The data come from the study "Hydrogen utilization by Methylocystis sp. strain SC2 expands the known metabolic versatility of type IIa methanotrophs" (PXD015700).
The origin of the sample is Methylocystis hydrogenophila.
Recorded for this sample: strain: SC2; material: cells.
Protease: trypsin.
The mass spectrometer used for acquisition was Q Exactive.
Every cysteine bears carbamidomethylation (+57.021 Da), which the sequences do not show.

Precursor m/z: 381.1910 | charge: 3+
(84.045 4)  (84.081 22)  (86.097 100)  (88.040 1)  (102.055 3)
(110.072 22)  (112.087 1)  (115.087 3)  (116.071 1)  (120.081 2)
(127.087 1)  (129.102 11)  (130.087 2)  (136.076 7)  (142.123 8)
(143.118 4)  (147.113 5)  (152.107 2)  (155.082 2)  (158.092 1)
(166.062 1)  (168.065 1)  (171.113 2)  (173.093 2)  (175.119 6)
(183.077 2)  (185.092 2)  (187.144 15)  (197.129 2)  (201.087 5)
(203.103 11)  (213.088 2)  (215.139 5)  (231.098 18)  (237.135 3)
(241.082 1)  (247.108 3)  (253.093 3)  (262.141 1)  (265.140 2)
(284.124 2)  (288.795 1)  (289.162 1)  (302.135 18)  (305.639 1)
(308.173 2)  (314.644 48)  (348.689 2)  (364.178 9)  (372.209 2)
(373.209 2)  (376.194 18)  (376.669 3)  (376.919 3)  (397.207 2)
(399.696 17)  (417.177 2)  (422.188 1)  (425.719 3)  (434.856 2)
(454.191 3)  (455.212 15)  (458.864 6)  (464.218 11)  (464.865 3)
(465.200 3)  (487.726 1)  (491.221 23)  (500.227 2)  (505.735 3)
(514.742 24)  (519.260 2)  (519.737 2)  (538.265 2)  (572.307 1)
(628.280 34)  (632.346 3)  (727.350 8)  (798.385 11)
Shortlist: not identified